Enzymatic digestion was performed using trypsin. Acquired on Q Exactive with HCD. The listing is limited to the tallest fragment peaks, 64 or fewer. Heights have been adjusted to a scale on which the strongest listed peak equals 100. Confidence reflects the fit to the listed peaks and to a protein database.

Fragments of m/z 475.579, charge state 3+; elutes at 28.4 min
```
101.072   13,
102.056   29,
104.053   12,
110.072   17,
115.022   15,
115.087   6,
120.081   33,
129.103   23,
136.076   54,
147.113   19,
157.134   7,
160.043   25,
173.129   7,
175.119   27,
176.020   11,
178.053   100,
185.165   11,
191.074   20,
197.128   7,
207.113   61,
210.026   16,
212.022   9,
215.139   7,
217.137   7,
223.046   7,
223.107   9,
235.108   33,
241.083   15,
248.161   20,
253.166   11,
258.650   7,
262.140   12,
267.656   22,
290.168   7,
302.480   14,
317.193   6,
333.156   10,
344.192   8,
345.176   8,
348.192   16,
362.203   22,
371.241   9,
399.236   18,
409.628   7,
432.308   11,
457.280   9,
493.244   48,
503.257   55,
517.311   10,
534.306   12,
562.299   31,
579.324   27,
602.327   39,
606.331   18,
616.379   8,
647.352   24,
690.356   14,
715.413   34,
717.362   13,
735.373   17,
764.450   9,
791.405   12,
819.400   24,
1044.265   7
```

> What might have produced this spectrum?
* LREYQELMNTK 0.99

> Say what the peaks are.
Imm-Q at 101.072; Imm-E at 102.056; Imm-M at 104.053; y1-H2O at 129.103; Imm-Y at 136.076; y1 at 147.113; y2 at 248.161; b2-NH3 at 253.166; y3-H2O at 344.192; y3-NH3 at 345.176; y3 at 362.203; a3 at 371.241; b3 at 399.236; y4 at 493.244; a4 at 534.306; b4 at 562.299; y5 at 606.331; b5 at 690.356; y6-H2O at 717.362; y6 at 735.373; a6 at 791.405; b6 at 819.400